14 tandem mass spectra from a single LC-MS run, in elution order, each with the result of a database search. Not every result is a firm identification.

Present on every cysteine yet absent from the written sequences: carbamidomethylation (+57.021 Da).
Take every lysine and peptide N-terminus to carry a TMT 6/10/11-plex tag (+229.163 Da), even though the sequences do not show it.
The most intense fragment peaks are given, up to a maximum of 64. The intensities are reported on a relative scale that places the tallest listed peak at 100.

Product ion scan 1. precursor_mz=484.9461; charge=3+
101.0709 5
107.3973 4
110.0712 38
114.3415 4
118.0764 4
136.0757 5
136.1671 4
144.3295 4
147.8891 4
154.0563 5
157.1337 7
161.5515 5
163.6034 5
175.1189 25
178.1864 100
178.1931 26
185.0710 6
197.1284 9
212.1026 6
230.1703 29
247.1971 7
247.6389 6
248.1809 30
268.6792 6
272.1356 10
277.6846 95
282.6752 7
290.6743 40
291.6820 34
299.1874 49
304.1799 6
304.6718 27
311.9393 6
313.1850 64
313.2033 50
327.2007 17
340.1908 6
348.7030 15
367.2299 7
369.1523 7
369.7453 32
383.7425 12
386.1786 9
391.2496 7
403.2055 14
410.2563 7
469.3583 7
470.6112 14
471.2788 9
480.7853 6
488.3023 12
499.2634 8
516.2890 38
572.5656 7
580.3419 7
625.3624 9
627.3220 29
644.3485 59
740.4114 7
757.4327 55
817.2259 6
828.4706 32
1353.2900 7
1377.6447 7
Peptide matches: no peptide assigned

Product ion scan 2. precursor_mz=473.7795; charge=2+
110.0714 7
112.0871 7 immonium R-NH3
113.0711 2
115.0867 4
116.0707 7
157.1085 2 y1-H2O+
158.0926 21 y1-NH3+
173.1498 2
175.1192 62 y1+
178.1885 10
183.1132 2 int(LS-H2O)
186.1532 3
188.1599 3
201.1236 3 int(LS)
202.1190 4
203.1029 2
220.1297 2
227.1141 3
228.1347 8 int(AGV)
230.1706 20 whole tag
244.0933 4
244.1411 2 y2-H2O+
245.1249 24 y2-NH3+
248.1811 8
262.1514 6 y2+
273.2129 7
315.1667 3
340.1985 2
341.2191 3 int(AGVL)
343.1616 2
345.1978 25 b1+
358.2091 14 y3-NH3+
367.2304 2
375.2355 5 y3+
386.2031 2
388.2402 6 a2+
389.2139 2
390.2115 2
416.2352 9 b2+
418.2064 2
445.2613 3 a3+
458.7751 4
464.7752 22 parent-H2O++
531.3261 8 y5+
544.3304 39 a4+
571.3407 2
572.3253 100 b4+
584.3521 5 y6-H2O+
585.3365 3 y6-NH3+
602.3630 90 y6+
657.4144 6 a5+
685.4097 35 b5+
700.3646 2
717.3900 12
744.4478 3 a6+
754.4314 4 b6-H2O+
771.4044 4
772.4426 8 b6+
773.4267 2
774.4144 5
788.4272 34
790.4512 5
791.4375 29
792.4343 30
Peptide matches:
* DAGVLSR (prob. 0.70)

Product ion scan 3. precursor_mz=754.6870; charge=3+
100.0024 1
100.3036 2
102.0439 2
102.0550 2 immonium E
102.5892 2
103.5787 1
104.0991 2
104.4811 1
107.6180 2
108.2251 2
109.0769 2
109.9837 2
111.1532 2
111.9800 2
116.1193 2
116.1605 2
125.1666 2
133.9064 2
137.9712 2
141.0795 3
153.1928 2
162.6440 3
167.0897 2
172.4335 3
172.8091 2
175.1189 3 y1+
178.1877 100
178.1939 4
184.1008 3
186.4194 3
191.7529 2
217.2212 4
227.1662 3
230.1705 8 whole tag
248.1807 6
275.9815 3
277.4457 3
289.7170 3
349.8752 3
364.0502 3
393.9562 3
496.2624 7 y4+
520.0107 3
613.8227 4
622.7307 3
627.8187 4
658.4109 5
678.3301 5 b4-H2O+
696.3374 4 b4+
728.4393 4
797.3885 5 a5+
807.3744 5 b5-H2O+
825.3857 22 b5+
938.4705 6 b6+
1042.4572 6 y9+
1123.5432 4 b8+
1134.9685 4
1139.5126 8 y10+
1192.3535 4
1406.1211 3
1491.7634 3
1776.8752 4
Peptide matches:
* EYSSELNAPSQESDSHPR (prob. 0.90)
Mods: only the fixed ones; Error: -0.3 ppm; From protein: RNA-binding protein 25 (RBM25, P49756); Position in protein: 217-234; Species: Homo sapiens

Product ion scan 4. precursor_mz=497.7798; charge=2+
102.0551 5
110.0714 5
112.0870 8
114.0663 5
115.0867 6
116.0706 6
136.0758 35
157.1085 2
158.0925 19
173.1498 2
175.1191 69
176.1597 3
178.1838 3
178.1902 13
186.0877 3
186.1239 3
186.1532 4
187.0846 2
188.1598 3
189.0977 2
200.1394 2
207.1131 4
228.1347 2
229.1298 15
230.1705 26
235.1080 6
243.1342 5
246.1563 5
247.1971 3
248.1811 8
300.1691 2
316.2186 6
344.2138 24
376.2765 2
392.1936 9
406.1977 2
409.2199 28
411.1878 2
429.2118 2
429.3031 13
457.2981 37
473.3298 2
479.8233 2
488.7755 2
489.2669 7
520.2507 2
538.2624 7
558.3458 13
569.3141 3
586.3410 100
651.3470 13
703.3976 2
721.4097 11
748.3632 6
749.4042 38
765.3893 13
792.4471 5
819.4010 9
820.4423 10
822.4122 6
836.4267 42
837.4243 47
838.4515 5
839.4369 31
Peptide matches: unassigned

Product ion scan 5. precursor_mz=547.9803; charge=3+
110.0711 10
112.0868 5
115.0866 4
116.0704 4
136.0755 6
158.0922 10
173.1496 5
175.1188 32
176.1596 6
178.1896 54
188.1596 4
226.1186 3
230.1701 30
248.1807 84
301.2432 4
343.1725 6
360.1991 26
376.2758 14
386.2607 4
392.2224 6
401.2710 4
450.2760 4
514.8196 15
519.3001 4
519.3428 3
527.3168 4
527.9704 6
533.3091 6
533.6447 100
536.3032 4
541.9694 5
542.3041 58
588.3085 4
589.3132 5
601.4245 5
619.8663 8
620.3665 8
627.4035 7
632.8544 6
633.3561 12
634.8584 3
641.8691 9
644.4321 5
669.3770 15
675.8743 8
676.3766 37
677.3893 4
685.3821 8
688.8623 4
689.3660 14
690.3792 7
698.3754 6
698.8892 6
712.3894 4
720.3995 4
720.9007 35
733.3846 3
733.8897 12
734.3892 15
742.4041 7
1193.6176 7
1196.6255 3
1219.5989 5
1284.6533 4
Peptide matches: unassigned

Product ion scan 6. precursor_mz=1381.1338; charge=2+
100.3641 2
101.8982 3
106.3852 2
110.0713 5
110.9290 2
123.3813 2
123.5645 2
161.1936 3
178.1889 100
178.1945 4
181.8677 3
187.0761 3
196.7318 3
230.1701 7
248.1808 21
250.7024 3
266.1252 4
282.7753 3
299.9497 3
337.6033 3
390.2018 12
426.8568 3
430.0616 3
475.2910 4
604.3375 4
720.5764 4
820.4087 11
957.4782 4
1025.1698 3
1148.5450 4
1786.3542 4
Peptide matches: unknown

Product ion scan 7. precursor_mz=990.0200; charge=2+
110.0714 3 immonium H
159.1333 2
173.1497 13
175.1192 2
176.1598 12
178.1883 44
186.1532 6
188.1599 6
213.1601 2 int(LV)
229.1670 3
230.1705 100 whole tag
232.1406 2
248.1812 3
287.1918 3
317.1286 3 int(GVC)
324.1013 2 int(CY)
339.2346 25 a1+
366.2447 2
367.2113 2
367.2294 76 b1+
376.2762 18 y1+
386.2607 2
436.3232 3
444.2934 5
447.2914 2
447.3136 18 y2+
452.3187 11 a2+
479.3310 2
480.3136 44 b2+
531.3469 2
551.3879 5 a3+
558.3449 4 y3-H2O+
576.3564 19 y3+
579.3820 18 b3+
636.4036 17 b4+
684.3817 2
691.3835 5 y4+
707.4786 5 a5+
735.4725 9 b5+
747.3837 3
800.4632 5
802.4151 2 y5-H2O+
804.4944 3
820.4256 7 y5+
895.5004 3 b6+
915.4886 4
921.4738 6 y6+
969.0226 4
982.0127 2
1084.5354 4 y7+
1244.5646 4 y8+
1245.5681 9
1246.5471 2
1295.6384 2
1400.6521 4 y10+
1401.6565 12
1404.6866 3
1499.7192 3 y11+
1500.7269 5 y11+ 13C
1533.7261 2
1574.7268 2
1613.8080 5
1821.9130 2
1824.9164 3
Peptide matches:
* HLVGVCYTEDEAK (prob. 0.99)
Mods: only the fixed ones; Error: +1.0 ppm; From protein: Cytochrome c1, heme protein, mitochondrial (CYC1, P08574); Position in protein: 134-146; Species: Homo sapiens

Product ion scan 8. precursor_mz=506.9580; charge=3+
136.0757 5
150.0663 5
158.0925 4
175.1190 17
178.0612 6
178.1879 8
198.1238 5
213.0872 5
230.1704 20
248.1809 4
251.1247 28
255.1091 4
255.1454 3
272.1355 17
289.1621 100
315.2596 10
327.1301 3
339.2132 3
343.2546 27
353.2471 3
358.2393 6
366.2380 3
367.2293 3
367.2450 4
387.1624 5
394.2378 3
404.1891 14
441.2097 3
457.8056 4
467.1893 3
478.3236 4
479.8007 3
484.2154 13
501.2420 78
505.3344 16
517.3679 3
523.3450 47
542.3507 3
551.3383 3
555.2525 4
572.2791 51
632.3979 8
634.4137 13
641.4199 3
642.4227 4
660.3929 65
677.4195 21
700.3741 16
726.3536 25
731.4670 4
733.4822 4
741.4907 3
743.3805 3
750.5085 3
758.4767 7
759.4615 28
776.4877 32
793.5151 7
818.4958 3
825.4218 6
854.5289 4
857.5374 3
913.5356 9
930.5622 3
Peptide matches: no confident match

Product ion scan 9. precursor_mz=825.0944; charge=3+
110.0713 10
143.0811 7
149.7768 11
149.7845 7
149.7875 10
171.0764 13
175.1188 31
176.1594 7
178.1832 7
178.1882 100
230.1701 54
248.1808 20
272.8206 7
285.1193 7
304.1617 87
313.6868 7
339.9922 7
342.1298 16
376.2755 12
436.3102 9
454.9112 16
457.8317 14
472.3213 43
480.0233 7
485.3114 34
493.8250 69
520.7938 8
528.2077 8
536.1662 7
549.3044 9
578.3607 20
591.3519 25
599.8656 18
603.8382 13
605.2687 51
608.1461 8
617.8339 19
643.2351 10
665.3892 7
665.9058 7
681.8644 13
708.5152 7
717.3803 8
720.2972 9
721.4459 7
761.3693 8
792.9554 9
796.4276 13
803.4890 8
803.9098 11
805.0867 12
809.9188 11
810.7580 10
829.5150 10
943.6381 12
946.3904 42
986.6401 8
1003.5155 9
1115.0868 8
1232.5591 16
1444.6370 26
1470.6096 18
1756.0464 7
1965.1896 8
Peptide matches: unidentified

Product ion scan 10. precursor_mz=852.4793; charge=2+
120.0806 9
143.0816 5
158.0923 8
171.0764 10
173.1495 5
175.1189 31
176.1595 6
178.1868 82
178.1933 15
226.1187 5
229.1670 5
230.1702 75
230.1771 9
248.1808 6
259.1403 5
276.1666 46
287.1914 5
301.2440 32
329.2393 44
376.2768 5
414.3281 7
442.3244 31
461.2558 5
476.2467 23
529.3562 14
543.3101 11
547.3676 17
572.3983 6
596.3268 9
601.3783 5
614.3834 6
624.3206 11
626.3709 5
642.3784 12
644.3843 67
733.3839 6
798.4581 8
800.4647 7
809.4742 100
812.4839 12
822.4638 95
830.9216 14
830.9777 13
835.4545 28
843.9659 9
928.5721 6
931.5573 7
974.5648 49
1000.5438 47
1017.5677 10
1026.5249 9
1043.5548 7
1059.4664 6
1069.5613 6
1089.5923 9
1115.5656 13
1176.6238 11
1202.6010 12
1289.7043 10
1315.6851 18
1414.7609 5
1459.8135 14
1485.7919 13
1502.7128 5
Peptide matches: no peptide assigned

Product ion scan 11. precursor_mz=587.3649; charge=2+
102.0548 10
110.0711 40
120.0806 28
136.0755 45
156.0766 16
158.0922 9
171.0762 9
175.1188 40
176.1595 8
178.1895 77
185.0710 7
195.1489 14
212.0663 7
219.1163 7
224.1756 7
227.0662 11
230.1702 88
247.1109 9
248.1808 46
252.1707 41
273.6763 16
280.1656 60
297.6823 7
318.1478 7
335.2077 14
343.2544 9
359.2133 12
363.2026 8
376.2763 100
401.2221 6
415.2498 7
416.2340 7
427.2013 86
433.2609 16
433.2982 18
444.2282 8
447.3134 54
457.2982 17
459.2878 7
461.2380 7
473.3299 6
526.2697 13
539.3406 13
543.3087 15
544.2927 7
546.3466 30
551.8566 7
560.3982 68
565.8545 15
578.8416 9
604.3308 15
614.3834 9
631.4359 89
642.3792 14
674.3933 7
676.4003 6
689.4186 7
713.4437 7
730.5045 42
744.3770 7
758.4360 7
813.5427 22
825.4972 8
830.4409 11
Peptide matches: not identified

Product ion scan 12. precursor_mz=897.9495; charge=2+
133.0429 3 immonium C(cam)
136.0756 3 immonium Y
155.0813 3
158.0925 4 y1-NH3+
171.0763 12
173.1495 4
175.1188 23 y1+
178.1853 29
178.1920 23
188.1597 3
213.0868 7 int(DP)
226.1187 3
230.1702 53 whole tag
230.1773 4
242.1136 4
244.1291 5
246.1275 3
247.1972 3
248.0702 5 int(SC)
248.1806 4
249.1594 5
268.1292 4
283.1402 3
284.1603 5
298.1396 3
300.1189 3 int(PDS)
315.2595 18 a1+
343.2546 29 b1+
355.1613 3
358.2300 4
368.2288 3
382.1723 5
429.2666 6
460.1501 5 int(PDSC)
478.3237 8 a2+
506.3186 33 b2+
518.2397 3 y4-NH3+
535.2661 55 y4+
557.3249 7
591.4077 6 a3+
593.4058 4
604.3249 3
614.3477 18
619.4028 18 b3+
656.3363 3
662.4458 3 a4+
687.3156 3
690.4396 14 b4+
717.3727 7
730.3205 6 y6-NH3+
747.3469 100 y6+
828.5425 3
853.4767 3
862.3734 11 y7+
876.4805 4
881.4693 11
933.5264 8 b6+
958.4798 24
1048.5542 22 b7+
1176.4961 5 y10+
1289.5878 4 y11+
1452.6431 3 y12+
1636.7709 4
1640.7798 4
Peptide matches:
* LYLAQDDPDSCLR (prob. 0.99)
Mods: only the fixed ones; Error: +1.3 ppm; From protein: Tetratricopeptide repeat protein 21B (TTC21B, Q7Z4L5); Position in protein: 927-939; Species: Homo sapiens

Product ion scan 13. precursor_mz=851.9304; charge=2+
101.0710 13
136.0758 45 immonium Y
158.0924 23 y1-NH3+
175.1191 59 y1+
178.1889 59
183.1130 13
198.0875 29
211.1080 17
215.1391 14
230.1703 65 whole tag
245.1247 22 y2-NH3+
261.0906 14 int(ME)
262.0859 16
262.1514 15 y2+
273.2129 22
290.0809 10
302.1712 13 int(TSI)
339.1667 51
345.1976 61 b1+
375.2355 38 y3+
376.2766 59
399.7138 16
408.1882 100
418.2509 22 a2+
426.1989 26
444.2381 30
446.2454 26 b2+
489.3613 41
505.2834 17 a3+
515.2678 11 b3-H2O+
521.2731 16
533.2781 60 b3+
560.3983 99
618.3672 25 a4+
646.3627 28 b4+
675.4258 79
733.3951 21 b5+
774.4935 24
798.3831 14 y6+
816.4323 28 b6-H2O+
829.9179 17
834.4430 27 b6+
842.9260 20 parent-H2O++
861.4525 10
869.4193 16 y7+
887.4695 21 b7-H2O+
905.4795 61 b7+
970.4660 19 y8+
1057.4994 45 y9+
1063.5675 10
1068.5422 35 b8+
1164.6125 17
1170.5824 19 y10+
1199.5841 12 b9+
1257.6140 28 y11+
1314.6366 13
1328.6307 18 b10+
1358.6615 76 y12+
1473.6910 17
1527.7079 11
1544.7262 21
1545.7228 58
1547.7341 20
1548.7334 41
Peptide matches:
* DTSISTAYMELSR (prob. 0.99)
Mods: only the fixed ones; Error: +0.9 ppm; From protein: Immunoglobulin heavy variable 1-2 (IGHV1-2, P23083); Position in protein: 92-104; Species: Homo sapiens

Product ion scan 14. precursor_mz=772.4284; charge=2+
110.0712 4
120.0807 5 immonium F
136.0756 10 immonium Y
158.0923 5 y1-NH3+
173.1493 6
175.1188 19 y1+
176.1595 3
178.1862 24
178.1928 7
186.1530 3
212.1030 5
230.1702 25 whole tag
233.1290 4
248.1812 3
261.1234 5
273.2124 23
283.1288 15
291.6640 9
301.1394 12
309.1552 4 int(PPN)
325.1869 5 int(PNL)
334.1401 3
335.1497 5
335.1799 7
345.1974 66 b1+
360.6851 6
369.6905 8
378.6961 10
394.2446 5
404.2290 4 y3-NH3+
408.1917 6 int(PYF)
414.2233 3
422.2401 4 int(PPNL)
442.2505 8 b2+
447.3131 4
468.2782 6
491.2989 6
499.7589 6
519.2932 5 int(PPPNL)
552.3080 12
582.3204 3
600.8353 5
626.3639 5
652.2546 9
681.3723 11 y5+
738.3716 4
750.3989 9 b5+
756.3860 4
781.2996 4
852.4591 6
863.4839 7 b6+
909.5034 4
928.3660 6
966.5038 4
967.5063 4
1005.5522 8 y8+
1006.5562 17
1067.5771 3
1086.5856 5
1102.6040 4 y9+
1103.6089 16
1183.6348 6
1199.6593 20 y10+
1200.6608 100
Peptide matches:
* DPPPNLPYFVR (prob. 0.99)
Mods: only the fixed ones; Error: +1.6 ppm; From protein: Large ribosomal subunit protein mL49 (MRPL49, Q13405); Position in protein: 77-87; Species: Homo sapiens

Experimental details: Organism(s): Homo sapiens. The enzyme used for digestion was trypsin. Instrument used: Q Exactive. Fragmentation used: HCD.